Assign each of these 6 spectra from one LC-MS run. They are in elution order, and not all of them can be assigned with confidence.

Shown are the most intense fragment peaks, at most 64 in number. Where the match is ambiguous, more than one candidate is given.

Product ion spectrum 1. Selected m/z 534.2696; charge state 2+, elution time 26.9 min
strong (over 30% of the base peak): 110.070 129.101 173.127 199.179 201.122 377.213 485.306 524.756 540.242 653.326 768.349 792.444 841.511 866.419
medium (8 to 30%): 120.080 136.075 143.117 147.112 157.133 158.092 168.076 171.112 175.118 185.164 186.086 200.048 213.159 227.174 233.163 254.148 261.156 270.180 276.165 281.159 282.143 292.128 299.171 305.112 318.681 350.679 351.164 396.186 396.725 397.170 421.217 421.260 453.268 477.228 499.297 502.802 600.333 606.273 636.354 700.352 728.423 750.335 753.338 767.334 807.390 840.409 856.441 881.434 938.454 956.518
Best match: TVLFESENK isolated at M+1
Confidence in the match: highly likely
Protein match: Threonylcarbamoyladenosine tRNA methylthiotransferase MtaB (Fjoh_5039, A5F9T5)
Peak annotations:
imm. F	120.080
y_1-H2O	129.101
y_1	147.112
a_2	173.127
b_2	201.122
y_2	261.156
y_4	477.228
y_5	606.273
y_6	753.338
y_7	866.419

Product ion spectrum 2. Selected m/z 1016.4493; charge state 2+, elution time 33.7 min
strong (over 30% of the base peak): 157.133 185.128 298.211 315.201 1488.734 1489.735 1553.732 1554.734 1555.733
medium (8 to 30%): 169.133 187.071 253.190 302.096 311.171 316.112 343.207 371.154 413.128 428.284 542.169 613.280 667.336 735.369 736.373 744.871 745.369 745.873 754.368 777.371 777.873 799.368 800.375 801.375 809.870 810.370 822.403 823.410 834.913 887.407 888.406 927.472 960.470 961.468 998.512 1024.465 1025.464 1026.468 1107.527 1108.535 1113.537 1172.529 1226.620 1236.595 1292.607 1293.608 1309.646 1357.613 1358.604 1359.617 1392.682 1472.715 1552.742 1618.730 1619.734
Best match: EDGEEVM(+15.99)LDAPTGDELPAK
Confidence in the match: highly likely
Protein match: Aconitate hydratase A (Fjoh_1952, A5FII8)
Peak annotations:
b_3	302.096
y_3	315.201
b_4-H2O	413.128
y_4	428.284
b_5-H2O	542.169
y_9	927.472
y_10	998.512
y_11	1113.537
y_12	1226.620
y_14	1472.715

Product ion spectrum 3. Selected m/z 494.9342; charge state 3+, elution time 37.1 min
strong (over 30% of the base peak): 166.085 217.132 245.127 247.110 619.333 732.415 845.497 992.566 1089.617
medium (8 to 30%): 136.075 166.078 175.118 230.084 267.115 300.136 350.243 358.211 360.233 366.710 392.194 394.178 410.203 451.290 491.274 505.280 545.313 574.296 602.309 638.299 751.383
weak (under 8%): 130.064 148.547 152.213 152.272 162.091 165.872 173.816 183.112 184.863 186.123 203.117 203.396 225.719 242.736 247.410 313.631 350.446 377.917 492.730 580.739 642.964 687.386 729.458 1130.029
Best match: VM(+15.99)FPFIIQMK(+57.02)R
Confidence in the match: more likely than not
Peak annotations:
y_1	175.118
b_2-CH4SO	183.112
int(FP-CO)	217.132
int(FP)	245.127
b_2	247.110
int(PFI)	358.211
y_2	360.233
y_5 2+	366.710
int(FPF)	392.194
b_3	394.178
y_3	491.274
int(FPFI)	505.280
y_8 2+	545.313
b_5-CH4SO	574.296
y_4-NH3	602.309
y_4	619.333
b_5	638.299
b_6-CH4SO	687.386
y_5	732.415
b_6	751.383
y_6	845.497
y_7	992.566
y_8	1089.617

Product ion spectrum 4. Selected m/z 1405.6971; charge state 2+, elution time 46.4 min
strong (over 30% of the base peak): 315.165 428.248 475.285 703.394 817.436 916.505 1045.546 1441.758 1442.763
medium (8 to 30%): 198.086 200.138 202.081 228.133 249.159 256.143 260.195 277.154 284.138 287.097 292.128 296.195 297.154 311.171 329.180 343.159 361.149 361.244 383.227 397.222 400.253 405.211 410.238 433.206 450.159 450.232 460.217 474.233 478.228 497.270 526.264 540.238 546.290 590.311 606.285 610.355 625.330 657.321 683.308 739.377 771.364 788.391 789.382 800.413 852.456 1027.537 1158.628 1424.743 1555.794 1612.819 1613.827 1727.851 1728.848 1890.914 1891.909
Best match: ISNLYQSIYN(+0.98)GNPWLEVNLDNTLK isolated at M+1
Confidence in the match: highly likely
Protein match: DinB-like domain-containing protein (Fjoh_4917, A5FA55)
Peak annotations:
int(NL-CO)	200.138
int(SN)	202.081
int(NL)	228.133
int(LY-CO)	249.159
int(PW-CO)	256.143
y_2	260.195
int(LY)	277.154
int(PW)	284.138
int(N(+0.98)GN)	287.097
int(YQ)	292.128
b_3-H2O	297.154
int(QSI-H2O)	311.171
b_3	315.165
int(QSI)	329.180
int(EVN)	343.159
y_3	361.244
int(PWL)	397.222
a_4	400.253
int(LYQ)	405.211
b_4-H2O	410.238
b_4	428.248
int(YN(+0.98)GN)	450.159
y_4	475.285
int(SNLY)	478.228
int(PWLE)	526.264
y_5	590.311
int(PWLEV)	625.330
y_6	703.394
int(PWLEVN)	739.377
b_7-H2O	788.391
y_7-NH3	800.413
y_7	817.436
y_8	916.505
y_9-H2O	1027.537
y_9	1045.546
y_10	1158.628
y_12-NH3	1424.743
y_12	1441.758
y_12 isotope	1442.763
y_13	1555.794
y_14	1612.819
y_14 isotope	1613.827
y_15	1727.851
y_15 isotope	1728.848
y_16	1890.914
y_16 isotope	1891.909

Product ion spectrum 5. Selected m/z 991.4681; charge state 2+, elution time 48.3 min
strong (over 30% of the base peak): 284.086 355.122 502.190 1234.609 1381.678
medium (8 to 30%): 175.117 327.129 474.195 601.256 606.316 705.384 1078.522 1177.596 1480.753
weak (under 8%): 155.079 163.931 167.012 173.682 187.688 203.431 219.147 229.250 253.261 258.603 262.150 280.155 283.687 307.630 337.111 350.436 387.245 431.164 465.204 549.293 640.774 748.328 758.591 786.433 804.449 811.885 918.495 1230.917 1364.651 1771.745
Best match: EN(-17.03)GAFVFGVC(+57.02)NVVGSSISR
Confidence in the match: more likely than not
Peak annotations:
y_1	175.117
y_2	262.150
b_3	284.086
a_4	327.129
b_4-H2O	337.111
b_4	355.122
int(GVC(+57.02)N)	431.164
a_5	474.195
b_5	502.190
y_5	549.293
b_6	601.256
y_6	606.316
y_7	705.384
b_7	748.328
y_8-H2O	786.433
y_8	804.449
y_9	918.495
y_10	1078.522
y_11	1177.596
y_12	1234.609
y_13-NH3	1364.651
y_13	1381.678
y_14	1480.753

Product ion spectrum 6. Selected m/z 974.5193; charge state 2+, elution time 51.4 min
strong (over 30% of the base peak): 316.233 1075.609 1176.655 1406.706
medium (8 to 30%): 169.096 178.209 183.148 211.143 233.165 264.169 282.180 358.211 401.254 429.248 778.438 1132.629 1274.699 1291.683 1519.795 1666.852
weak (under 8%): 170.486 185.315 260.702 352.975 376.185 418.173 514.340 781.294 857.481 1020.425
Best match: APLFIDDTPSLSIFDLR(+28.03)
Confidence in the match: highly likely
Protein match: Replicative DNA helicase (Fjoh_0041, A5FNY6)
Peak annotations:
b_2	169.096
int(PL-CO)	183.148
int(PL)	211.143
b_3-H2O	264.169
b_3	282.180
y_2	316.233
int(PLF)	358.211
int(FID)	376.185
a_4	401.254
b_4	429.248
y_6	778.438
y_9	1075.609
y_10	1176.655
y_11	1291.683
y_12	1406.706
y_13	1519.795
y_14	1666.852

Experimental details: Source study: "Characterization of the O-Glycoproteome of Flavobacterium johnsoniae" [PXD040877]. Sample from Flavobacterium johnsoniae UW101. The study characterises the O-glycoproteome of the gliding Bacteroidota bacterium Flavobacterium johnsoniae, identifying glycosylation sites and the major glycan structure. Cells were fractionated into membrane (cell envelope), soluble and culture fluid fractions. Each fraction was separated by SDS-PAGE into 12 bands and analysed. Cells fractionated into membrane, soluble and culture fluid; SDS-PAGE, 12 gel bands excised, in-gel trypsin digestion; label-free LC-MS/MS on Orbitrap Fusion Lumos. The sample: strain: UW101; material: soluble fraction; extract: SDS-PAGE gel bands, trypsin digest. Protein cleavage by trypsin. Data acquired on Orbitrap Fusion Lumos.